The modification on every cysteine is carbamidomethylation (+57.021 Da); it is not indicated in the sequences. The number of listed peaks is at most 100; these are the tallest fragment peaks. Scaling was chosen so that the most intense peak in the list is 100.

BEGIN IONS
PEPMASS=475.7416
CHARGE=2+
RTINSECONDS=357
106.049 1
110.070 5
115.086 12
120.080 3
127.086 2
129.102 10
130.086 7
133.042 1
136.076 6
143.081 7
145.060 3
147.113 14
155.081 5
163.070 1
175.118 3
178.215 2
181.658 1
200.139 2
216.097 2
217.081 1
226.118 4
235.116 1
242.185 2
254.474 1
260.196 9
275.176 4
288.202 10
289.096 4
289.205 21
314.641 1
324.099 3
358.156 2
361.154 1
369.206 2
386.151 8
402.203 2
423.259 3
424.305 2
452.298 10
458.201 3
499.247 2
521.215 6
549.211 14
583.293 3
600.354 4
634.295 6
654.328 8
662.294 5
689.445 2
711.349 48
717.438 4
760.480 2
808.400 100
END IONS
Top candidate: AAPGACYLK (confident, 99%)
Formula: C42H67N11O12S | Error: -0.5 ppm | Intensity explained: 71% | Bond coverage: 7 of 8 | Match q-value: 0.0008
Ion assignments: 147.113 y(1), 260.196 y(2), 423.259 y(3), 583.293 y(4), 654.328 y(5), 711.349 y(6), 808.400 y(7), 143.081 b(2), 129.102 y(1)-H2O, 130.086 y(1)-NH3, 242.185 y(2)-H2O, 115.086 a(2), 127.086 int PG-CO, 155.081 int PG, 226.118 int APG, 289.096 int GAC, 324.099 int CY, 386.151 int PGAC, 549.211 int PGACY, 662.294 int PGACYL, 133.042 immonium C(cam), 136.076 immonium Y

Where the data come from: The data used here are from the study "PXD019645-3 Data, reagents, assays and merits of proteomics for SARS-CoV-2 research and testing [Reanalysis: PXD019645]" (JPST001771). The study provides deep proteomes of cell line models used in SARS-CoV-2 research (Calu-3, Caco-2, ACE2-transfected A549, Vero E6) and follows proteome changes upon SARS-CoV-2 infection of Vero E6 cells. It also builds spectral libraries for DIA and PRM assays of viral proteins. Conditions of this sample: material: cells. Protease used: trypsin. Instrument for these spectra: Orbitrap Fusion Lumos.